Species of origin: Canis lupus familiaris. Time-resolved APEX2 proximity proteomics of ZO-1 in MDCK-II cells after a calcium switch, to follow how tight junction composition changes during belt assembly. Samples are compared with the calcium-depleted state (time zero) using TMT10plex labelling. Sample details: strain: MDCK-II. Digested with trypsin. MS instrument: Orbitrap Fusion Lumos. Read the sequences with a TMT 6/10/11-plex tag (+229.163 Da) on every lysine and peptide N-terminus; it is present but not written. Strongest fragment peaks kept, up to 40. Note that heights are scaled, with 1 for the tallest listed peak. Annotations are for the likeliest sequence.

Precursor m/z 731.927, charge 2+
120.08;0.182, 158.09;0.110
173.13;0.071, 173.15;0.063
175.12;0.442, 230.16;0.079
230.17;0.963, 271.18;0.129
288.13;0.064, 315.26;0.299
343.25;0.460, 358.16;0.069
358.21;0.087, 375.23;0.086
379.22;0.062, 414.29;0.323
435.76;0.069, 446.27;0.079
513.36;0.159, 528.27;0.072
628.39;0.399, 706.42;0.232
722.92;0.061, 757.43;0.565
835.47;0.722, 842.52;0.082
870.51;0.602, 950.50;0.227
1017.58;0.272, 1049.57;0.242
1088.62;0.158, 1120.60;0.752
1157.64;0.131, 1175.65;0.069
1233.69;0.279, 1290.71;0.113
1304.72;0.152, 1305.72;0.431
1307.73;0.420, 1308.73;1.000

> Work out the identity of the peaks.
mz,ion
175.12,y1
375.23,y3
446.27,y4
706.42,y6
835.47,y7
950.50,y8
1049.57,y9
1120.60,y10
343.25,b1
414.29,b2
513.36,b3
628.39,b4
757.43,b5
870.51,b6
1017.58,b7
1088.62,b8
1175.65,b9
158.09,y1-NH3
271.18,y2-NH3
358.21,y3-NH3
1157.64,b9-H2O
315.26,a1
842.52,a6
722.92,p-H2O^2
358.16,int. DEL
120.08,immonium F
230.17,intact tag

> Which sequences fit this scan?
IAVDELFASLR (firm)

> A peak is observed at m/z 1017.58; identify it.
Ion: b7. m/z: 1017.58. Corresponds to the first 7 residues (IAVDELF), charge 1+.

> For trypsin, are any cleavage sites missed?
No.

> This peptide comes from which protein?
Sec1 family domain containing 2 (A0A8C0RLS6), residues 637 to 647; it is shared, with other genes numbering 7.

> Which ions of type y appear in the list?
y1, y3, y4, y6, y7, y8, y9 and y10.